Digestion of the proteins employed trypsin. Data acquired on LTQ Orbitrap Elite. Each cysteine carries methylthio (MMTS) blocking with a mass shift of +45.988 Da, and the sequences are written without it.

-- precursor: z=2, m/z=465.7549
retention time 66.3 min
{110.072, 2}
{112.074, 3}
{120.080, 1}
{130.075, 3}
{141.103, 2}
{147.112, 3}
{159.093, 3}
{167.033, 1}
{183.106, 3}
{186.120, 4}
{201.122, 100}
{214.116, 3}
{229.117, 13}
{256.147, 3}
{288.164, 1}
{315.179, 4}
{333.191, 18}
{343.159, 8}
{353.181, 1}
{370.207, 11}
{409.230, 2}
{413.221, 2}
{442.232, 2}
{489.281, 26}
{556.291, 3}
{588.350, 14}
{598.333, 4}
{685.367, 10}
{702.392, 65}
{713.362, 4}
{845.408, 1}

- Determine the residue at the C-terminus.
  The residue is lysine (K).

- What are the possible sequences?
  * DINVK[Formyl]WK: probable

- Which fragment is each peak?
  147.112 y1; 333.191 y2; 489.281 y3; 588.350 y4; 702.392 y5; 229.117 b2; 343.159 b3; 442.232 b4; 315.179 y2-H2O; 685.367 y5-NH3; 201.122 a2; 214.116 int. NV; 370.207 int. NVK[Formyl]; 159.093 Imm-W

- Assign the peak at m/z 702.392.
  For m/z 702.392, the assignment is y5: the last 5 residues (NVKWK), charge 1+.

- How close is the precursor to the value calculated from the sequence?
  The mass error is -2.0 ppm, as the calculated m/z is 465.7558.

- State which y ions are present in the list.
  y1, y2, y3, y4 and y5.

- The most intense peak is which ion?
  The m/z 201.122 peak is a2, meaning the first 2 residues (DI), charge 1+, minus CO.